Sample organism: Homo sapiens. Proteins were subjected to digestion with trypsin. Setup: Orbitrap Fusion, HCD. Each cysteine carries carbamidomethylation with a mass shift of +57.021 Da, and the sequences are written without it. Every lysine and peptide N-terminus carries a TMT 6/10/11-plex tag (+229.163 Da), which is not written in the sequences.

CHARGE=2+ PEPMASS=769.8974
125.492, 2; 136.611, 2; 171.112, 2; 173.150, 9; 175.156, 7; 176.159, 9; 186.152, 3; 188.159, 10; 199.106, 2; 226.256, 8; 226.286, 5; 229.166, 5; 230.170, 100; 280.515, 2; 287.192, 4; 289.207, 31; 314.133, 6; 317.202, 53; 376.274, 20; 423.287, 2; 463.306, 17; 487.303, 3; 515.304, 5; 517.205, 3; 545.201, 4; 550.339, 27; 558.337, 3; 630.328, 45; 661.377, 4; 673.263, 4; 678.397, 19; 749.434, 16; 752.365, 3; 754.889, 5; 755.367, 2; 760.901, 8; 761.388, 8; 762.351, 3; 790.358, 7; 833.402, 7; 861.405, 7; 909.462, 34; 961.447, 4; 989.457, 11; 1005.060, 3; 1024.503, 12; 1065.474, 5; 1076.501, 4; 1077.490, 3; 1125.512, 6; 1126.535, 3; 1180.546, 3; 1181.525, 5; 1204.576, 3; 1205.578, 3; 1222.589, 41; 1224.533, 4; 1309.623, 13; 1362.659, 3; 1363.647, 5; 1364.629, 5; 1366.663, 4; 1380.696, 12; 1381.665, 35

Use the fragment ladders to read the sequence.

The neutral mass calculated from the precursor m/z 769.8974 and charge 2+ is 1537.780 Da.

y series, C-terminal end first, starting from the mass of water plus a proton (19.018):
y1 376.274: +357.256 = K(+229.16)
y2 463.306: +87.032 = S
y3 550.339: +87.033 = S
y4 678.397: +128.058 = Q
y5 749.434: +71.037 = A
y6 909.462: +160.028 = C(+57.02)
y(n) 1222.589: +313.127 = an unassigned stretch
What is left from the last y ion to MH+: 316.20 = S with the terminal +229.16

b ladder, starting at 1.007 for a proton, read from the N-terminus:
b1 317.202: +316.195 = S with the terminal +229.16
b3 515.304: +198.102 = a gap (could be P + T, in either order)
b4 630.328: +115.024 = D
b5 790.358: +160.030 = C(+57.02)
b6 861.405: +71.047 = A
b7 989.457: +128.052 = Q
The last b ion falls 531.32 short of MH+ minus water, which corresponds to an unassigned stretch

The steps fix S<198.102>DCAQSSK, where a mass stands for residues that they leave open.

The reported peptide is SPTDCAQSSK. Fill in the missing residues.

198.102 = PT (calculated 198.100)
Total: 1537.781 Da calculated, 1537.780 Da from the precursor.

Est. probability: 0.99
Explained peaks:
171.112 → internal-PT-CO
199.106 → internal-PT
230.170 → tag ion
289.207 → a1
314.133 → internal-PTD
317.202 → b1
376.274 → y1
463.306 → y2
487.303 → a3
515.304 → b3
545.201 → internal-PTDCA
550.339 → y3
630.328 → b4
661.377 → y4-NH3
673.263 → internal-PTDCAQ
678.397 → y4
749.434 → y5
760.901 → precursor-H2O(2+)
761.388 → precursor-NH3(2+)
790.358 → b5
833.402 → a6
861.405 → b6
909.462 → y6
989.457 → b7
1204.576 → y9-H2O
1205.578 → y9-NH3
1222.589 → y9